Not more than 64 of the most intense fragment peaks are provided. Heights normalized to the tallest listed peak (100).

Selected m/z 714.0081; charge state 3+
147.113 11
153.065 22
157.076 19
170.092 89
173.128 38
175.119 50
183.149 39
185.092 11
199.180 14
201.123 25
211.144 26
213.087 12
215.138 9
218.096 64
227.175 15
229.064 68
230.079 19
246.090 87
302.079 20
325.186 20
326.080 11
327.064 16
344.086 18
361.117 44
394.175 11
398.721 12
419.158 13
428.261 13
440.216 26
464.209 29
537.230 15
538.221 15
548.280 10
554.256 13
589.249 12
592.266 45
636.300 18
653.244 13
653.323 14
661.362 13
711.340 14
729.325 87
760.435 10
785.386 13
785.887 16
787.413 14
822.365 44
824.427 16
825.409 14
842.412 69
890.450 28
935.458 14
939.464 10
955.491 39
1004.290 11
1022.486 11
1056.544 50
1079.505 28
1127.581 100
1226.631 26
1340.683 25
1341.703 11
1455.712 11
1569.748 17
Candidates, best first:
1. NMDPLNDNVATLLHQSSDR (prob. 0.99)
PTMs: none
Molecular formula: C87H142N28O33S
Theoretical neutral mass: 2139.0015 Da
Precursor error: +0.5 ppm
Share of listed intensity explained: 66%
Backbone bonds with an ion: 14 of 18
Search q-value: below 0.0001
Taxon: Mus musculus
Observed mass: 2139.002 Da
Order taken from the database: N1-M2, P4-L5, S16-D18
Interpreted peaks:
147.113 11 unassigned
153.065 22 unassigned
157.076 19 unassigned
170.092 89 unassigned
173.128 38 unassigned
175.119 50 y1
183.149 39 internal PL-CO
185.092 11 internal DP-CO
199.180 14 internal LL-CO
201.123 25 unassigned
211.144 26 internal PL
213.087 12 internal DP
215.138 9 internal TL
218.096 64 a2
227.175 15 internal LL
229.064 68 b2-NH3
230.079 19 internal ND
246.090 87 b2
302.079 20 unassigned
325.186 20 internal PLN
326.080 11 unassigned
327.064 16 unassigned
344.086 18 b3-NH3
361.117 44 b3
394.175 11 unassigned
398.721 12 unassigned
419.158 13 unassigned
428.261 13 unassigned
440.216 26 internal DPLN
464.209 29 y4
537.230 15 unassigned
538.221 15 unassigned
548.280 10 unassigned
554.256 13 internal PLNDN
589.249 12 unassigned
592.266 45 y5
636.300 18 unassigned
653.244 13 unassigned
653.323 14 internal PLNDNV
661.362 13 unassigned
711.340 14 unassigned
729.325 87 y6
760.435 10 unassigned
785.386 13 y14^2+
785.887 16 y14^2+ 13C
787.413 14 unassigned
822.365 44 unassigned
824.427 16 unassigned
825.409 14 unassigned
842.412 69 y7
890.450 28 y16^2+
935.458 14 unassigned
939.464 10 y17-NH3^2+
955.491 39 y8
1004.290 11 unassigned
1022.486 11 unassigned
1056.544 50 y9
1079.505 28 unassigned
1127.581 100 y10
1226.631 26 y11
1340.683 25 y12
1341.703 11 unassigned
1455.712 11 y13
1569.748 17 y14

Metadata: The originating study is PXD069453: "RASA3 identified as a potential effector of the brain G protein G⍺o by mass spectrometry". Taxonomy: Mus musculus. Experimental condition: material: whole brain lysate immunoprecipitate; treatment: anti-Gαo IP, GDP; dose: 100 µM nucleotide; extract: gel plug in-gel tryptic digest. Cleaved with trypsin. Acquired on Q Exactive Plus.